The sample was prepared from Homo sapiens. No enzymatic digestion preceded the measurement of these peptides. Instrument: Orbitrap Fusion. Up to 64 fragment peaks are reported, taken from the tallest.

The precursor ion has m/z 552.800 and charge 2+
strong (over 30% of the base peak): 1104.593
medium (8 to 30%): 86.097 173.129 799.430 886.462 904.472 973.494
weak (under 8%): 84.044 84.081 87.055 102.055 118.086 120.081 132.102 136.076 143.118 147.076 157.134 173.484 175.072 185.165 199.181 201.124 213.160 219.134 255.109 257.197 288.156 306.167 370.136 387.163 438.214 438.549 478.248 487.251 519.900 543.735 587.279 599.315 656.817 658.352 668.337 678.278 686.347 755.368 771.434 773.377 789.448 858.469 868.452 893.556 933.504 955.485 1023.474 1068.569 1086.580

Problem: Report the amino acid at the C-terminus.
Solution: Residue: leucine or isoleucine (L/I).

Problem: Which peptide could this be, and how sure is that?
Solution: SLDDRVLSSL (99%)

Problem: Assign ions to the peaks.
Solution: 1104.593 prec | 904.472 y8 | 86.097 imm L/I | 173.129 a2 | 799.430 b7 | 886.462 b8 | 973.494 b9 | 219.134 y2 | 201.124 b2 | 132.102 y1 | 587.279 b5 | 868.452 b8-H2O | 306.167 y3 | 858.469 a8 | 686.347 b6 | 771.434 y7-H2O | 955.485 b9-H2O | 789.448 y7 | 175.072 int. SS | 487.251 b9(2+) | 658.352 a6 | 478.248 b9-H2O(2+) | 185.165 int. VL-CO | 668.337 b6-H2O | 387.163 int. DDR | 147.076 int. SS-CO | 288.156 a3 | 213.160 int. VL